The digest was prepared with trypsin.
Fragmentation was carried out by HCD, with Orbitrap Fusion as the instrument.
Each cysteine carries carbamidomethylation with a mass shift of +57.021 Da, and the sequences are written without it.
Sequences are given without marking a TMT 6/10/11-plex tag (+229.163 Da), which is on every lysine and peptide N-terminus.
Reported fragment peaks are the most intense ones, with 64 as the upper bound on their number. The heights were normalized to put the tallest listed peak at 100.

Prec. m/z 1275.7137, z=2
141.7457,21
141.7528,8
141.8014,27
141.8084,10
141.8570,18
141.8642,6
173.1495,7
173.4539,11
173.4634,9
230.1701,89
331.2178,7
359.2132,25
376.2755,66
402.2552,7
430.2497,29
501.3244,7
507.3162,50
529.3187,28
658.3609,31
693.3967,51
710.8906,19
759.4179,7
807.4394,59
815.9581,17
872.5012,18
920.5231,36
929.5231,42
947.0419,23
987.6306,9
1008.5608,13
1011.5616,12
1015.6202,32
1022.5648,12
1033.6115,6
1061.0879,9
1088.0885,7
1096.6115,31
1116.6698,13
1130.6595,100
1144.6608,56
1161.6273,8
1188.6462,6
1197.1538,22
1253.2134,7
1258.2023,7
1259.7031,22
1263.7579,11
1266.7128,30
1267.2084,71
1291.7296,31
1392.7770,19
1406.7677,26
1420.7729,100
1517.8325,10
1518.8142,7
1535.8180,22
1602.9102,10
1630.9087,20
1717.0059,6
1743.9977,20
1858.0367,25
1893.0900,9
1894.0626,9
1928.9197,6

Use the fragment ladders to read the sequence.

Precursor m/z 1275.7137, charge 2+, neutral mass 2549.413 Da.

Here is the y series, read from the C-terminus and starting from water plus a proton (19.018):
y1 376.2755: +357.2577 = K(+229.16)
y2 507.3162: +131.0407 = M
y3 693.3967: +186.0805 = W
y4 807.4394: +114.0427 = N
y5 920.5231: +113.0837 = L/I
y6 1033.6115: +113.0884 = L/I
y7 1130.6595: +97.0480 = P
y8 1259.7031: +129.0436 = E
y9 1406.7677: +147.0646 = F
y10 1535.8180: +129.0503 = E
Last y -> MH+ (whole peptide): 1014.60 = a gap that this step does not resolve

b ladder, read from the N-terminal end, beginning with a proton (1.007):
b1 359.2132: +358.2059 = E with the terminal +229.16
b2 430.2497: +71.0365 = A
b3 529.3187: +99.0690 = V
b4 658.3609: +129.0422 = E
b5 1015.6202: +357.2593 = K(+229.16)
b6 1144.6608: +129.0406 = E
b7 1291.7296: +147.0688 = F
b8 1420.7729: +129.0433 = E
b9 1517.8325: +97.0596 = P
b10 1630.9087: +113.0762 = L/I
b11 1743.9977: +113.0890 = L/I
b12 1858.0367: +114.0390 = N
Subtract the last b ion from the whole peptide (MH+, less water): 674.37 = a gap that this step does not resolve

The peptide matched here is EAVEKEFEPLLNWMK; its mass is calculated as 2549.417 Da. The ladders do not distinguish L from I.

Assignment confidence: 99%
Marked peaks: whole tag = 230.1701, a1 = 331.2178, b1 = 359.2132, y1 = 376.2755, a2 = 402.2552, b2 = 430.2497, a3 = 501.3244, y2 = 507.3162, b3 = 529.3187, b4 = 658.3609, y3 = 693.3967, b8++ = 710.8906, b9++ = 759.4179, y4 = 807.4394, b10++ = 815.9581, b11++ = 872.5012, y5 = 920.5231, b12++ = 929.5231, y11++ = 947.0419, a5 = 987.6306, y12++ = 1011.5616, b5 = 1015.6202, b13++ = 1022.5648, y6 = 1033.6115, y13++ = 1061.0879, b14++ = 1088.0885, y14++ = 1096.6115, a6 = 1116.6698, y7 = 1130.6595, b6 = 1144.6608, y8 = 1259.7031, prec-H2O++ = 1266.7128, prec-NH3++ = 1267.2084, b7 = 1291.7296, a8 = 1392.7770, y9 = 1406.7677, b8 = 1420.7729, b9 = 1517.8325, y10 = 1535.8180, a10 = 1602.9102, b10 = 1630.9087, b11 = 1743.9977, b12 = 1858.0367